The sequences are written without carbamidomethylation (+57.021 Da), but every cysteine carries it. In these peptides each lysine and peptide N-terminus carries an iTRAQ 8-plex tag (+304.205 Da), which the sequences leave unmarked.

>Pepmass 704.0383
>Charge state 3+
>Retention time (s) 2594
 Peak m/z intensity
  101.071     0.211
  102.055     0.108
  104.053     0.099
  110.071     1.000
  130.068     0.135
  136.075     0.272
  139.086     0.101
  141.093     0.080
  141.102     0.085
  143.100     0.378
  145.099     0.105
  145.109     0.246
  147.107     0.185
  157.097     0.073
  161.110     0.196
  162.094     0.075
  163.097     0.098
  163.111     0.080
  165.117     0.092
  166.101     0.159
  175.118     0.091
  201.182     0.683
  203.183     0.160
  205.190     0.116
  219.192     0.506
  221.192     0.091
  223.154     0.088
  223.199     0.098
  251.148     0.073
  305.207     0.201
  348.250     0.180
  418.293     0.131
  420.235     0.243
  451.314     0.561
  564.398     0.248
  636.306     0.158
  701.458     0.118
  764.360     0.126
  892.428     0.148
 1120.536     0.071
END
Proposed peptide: DSEQQLDSAMHLK
Assignment confidence: 0.99
Molecular formula: C75[13C]14H148N24[15N]2O30S | Monoisotopic mass: 2109.0986 Da | Explained intensity: 39% | Cleavages seen: 8 of 12 | Taxon: Drosophila melanogaster | Peptide ends: one end was not made by the enzyme | Residues whose order the peaks leave open: S2-E3, L6-D7, S8-M10
Annotated peaks:
101.071 → Q immonium
102.055 → E immonium
104.053 → M immonium
110.071 → H immonium
420.235 → b1
451.314 → y1
564.398 → y2
636.306 → b3
701.458 → y3
764.360 → b4
892.428 → b5
1120.536 → b7

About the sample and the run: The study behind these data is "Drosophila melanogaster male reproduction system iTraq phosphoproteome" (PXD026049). The sample was prepared from Drosophila melanogaster. Recorded for this sample: material: male reproductive system (testis, accessory gland, ejaculatory duct, ejaculatory bulb); extract: TiO2 phosphopeptide enrichment; mixed conditions: Wolbachia wMel-infected and uninfected males, 3 replicates each. The proteins underwent trypsin digestion. Instrument = Q Exactive HF; fragmentation = HCD.